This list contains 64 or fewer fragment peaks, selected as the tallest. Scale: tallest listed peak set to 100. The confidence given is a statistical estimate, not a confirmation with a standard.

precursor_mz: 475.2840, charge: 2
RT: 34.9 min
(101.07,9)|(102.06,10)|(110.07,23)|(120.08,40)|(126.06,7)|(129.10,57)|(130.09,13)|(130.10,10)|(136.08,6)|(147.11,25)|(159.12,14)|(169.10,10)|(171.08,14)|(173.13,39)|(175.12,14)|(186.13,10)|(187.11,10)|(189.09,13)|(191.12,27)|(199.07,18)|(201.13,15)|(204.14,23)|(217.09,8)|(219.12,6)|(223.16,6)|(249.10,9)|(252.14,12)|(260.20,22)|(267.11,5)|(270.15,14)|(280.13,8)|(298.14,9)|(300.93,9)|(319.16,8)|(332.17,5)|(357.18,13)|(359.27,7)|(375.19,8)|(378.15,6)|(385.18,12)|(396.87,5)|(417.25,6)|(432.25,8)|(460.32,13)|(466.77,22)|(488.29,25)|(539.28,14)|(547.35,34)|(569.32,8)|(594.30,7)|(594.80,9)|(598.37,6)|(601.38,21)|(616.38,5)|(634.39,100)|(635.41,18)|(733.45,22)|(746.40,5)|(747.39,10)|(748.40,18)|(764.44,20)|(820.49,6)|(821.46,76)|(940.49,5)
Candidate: KGYLAIER
Est. probability: 99%
Competing matches: nothing close
Mods: none; Molecular formula: C43H72N12O12; Explained intensity: 22%; Bonds covered: 6 of 7; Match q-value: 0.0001; Observed mass: 948.553 Da
Annotation:
821.46 y(7)
488.29 y(4)
466.77 precursor-NH3^2
601.38 y(5)
764.44 y(6)
175.12 y(1)
102.06 imm. E
186.13 b(2)
169.10 b(2)-NH3
417.25 y(3)
136.08 imm. Y
332.17 b(3)-NH3
Likely interfering peptide: ESVSSTVLK/2 at m/z 475.27, with y(1) 147.11, b(2) 217.09, y(2) 260.20, y(3) 359.27, y(5) 547.35, y(6) 634.39, y(7) 733.45, y(8) 820.49

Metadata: Recorded for this sample: material: bacterial cells; medium: meat simulation medium; time: exponential growth phase. Proteins were digested with trypsin. Instrument and fragmentation method: Q Exactive HF-X, HCD.